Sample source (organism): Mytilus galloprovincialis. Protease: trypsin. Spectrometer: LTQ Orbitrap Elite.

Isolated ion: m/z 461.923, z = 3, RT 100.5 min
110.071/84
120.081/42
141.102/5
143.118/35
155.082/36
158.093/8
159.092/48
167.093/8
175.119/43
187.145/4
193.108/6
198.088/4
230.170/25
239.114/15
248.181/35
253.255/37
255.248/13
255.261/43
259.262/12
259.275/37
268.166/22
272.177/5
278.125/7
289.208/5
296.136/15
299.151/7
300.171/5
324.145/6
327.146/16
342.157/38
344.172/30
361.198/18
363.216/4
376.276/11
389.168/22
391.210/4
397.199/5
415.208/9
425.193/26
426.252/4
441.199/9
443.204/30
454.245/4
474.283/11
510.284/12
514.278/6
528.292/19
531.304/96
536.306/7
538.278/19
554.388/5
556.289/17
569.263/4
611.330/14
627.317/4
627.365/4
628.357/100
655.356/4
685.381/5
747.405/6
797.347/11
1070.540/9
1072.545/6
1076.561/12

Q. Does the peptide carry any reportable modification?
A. The answer is no.

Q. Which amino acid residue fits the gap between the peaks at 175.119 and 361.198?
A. Here the gap is 186.079, a match for tryptophan (W) with its residue mass of 186.079.

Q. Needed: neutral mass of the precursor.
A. It comes to 1382.747 Da, via (m/z − 1.00728) × 3.

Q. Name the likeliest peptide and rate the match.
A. FGHTLVTPGLWR - near certain, 99%

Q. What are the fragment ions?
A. 175.119 = y1, 361.198 = y2, 474.283 = y3, 531.304 = y4, 628.357 = y5, 342.157 = b3, 443.204 = b4, 556.289 = b5, 655.356 = b6, 158.093 = y1-NH3, 344.172 = y2-NH3, 514.278 = y4-NH3, 611.330 = y5-NH3, 324.145 = b3-H2O, 425.193 = b4-H2O, 538.278 = b5-H2O, 415.208 = a4, 528.292 = a5, 627.365 = a6, 155.082 = internal-PG, 239.114 = internal-HT, 268.166 = internal-PGL, 272.177 = internal-LW-CO, 278.125 = internal-GHT-H2O, 296.136 = internal-GHT, 300.171 = internal-LW, 454.245 = internal-PGLW, 110.071 = imm(H), 120.081 = imm(F), 159.092 = imm(W)

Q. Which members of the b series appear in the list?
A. b3, b4, b5 and b6.

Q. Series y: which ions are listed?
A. y1, y2, y3, y4 and y5.

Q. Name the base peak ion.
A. The ion at m/z 628.357 is y5, corresponding to the last 5 residues (PGLWR), charge 1+.